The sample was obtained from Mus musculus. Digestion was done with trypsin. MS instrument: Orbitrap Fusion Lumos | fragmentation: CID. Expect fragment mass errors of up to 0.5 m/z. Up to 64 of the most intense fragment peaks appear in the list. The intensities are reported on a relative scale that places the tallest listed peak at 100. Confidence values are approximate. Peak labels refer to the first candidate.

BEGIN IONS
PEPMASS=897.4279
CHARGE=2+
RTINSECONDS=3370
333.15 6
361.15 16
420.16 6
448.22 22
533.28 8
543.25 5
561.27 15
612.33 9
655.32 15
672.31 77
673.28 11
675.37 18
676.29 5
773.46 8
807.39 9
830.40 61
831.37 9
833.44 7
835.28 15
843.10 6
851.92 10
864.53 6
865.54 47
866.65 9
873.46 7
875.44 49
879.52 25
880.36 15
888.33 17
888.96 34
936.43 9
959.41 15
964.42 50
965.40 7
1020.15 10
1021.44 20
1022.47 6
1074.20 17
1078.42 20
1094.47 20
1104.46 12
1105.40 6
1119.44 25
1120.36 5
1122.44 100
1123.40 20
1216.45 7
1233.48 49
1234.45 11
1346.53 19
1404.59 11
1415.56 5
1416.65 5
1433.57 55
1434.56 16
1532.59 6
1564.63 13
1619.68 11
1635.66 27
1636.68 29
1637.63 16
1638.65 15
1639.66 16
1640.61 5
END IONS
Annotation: 672.31 -> y6 | 773.46 -> y7 | 830.40 -> y8 | 959.41 -> y9 | 1119.44 -> y10 | 1233.48 -> y11 | 1346.53 -> y12 | 1433.57 -> y13 | 361.15 -> b1 | 448.22 -> b2 | 561.27 -> b3 | 675.37 -> b4 | 835.28 -> b5 | 964.42 -> b6 | 1021.44 -> b7 | 1122.44 -> b8 | 1404.59 -> b11 | 1532.59 -> b12 | 1619.68 -> b13 | 655.32 -> y6-NH3 | 1216.45 -> y11-NH3 | 1415.56 -> y13-H2O | 1416.65 -> y13-NH3 | 543.25 -> b3-H2O | 1104.46 -> b8-H2O | 333.15 -> a1 | 420.16 -> a2 | 533.28 -> a3 | 807.39 -> a5 | 936.43 -> a6 | 1094.47 -> a8 | 888.33 -> parent-H2O++ | 673.28 -> y6 13C | 676.29 -> b4 13C | 831.37 -> y8 13C | 965.40 -> b6 13C | 1022.47 -> b7 13C | 1120.36 -> y10 13C | 1123.40 -> b8 13C | 1234.45 -> y11 13C | 1434.56 -> y13 13C
Candidates, best first:
1. (tmt)-MSINC(cam)EGTPGQQSR, probability 0.99
PTMs: a TMT 6/10/11-plex tag on the N-terminus and carbamidomethylation on C5
Formula: C68[13C]4H121N22[15N]O26S2
Error: +0.7 ppm
Explained intensity: 67%
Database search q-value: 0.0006
Source protein: Properdin (Cfp, P11680)
Residues: 328-341
Taxon: Mus musculus
Measured neutral mass: 1792.841 Da
Stretches of unproven order: P9-Q11